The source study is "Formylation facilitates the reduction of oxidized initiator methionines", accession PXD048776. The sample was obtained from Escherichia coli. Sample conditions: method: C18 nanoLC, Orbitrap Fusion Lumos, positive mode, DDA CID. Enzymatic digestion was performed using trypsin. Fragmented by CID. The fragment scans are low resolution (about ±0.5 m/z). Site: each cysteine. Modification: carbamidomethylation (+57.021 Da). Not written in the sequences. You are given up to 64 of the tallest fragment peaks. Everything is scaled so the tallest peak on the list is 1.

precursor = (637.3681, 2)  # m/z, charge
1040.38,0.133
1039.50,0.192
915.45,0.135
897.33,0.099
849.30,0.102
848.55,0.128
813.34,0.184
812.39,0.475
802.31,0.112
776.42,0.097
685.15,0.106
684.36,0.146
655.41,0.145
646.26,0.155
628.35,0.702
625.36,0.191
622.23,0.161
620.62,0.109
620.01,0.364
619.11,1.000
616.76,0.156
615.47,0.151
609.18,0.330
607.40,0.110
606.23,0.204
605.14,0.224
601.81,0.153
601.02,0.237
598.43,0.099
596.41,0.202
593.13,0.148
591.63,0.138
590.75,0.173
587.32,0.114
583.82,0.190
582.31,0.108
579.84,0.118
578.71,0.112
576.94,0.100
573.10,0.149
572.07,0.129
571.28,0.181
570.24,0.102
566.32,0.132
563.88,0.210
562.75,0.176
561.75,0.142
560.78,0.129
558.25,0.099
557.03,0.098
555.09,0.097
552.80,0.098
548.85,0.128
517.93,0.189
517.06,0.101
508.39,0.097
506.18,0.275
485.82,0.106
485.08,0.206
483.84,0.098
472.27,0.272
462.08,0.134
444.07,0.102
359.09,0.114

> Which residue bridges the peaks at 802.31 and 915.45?
The spacing comes out at 113.14. That corresponds to leucine or isoleucine (L/I), residue mass 113.08.

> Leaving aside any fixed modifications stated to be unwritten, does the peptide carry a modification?
Yes, modified as follows: oxidation on M2.

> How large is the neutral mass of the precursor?
The calculation (m/z − 1.00728) × 2 returns 1272.722 Da.

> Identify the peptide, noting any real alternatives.
SM(ox)GGLGALVLALR
Confidence: very high, 99%
Other candidates: none

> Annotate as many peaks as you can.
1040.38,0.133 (y11+ M+1)
1039.50,0.192 (y11+)
915.45,0.135 (b10+)
897.33,0.099 (b10-H2O+)
849.30,0.102 (unassigned)
848.55,0.128 (unassigned)
813.34,0.184 (y8+ M+1)
812.39,0.475 (y8+)
802.31,0.112 (b9+)
776.42,0.097 (unassigned)
685.15,0.106 (unassigned)
684.36,0.146 (y6+)
655.41,0.145 (unassigned)
646.26,0.155 (unassigned)
628.35,0.702 (precursor-H2O++)
625.36,0.191 (unassigned)
622.23,0.161 (unassigned)
620.62,0.109 (unassigned)
620.01,0.364 (unassigned)
619.11,1.000 (unassigned)
616.76,0.156 (unassigned)
615.47,0.151 (unassigned)
609.18,0.330 (unassigned)
607.40,0.110 (unassigned)
606.23,0.204 (unassigned)
605.14,0.224 (unassigned)
601.81,0.153 (unassigned)
601.02,0.237 (unassigned)
598.43,0.099 (unassigned)
596.41,0.202 (unassigned)
593.13,0.148 (unassigned)
591.63,0.138 (unassigned)
590.75,0.173 (unassigned)
587.32,0.114 (unassigned)
583.82,0.190 (unassigned)
582.31,0.108 (unassigned)
579.84,0.118 (unassigned)
578.71,0.112 (unassigned)
576.94,0.100 (unassigned)
573.10,0.149 (unassigned)
572.07,0.129 (unassigned)
571.28,0.181 (y5+)
570.24,0.102 (unassigned)
566.32,0.132 (unassigned)
563.88,0.210 (unassigned)
562.75,0.176 (unassigned)
561.75,0.142 (unassigned)
560.78,0.129 (unassigned)
558.25,0.099 (unassigned)
557.03,0.098 (unassigned)
555.09,0.097 (unassigned)
552.80,0.098 (unassigned)
548.85,0.128 (unassigned)
517.93,0.189 (unassigned)
517.06,0.101 (unassigned)
508.39,0.097 (unassigned)
506.18,0.275 (unassigned)
485.82,0.106 (unassigned)
485.08,0.206 (unassigned)
483.84,0.098 (unassigned)
472.27,0.272 (y4+)
462.08,0.134 (b5+)
444.07,0.102 (b5-H2O+)
359.09,0.114 (y3+)

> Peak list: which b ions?
b5, b9 and b10.

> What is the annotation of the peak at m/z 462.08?
m/z 462.08 is labelled b5+, which refers to the first 5 residues (SMGGL), charge 1+.

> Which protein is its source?
S-formylglutathione hydrolase FrmB (frmB, Q8X5J5), residues 145 to 157; number of other genes with the same peptide: 1.

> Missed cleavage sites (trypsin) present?
No.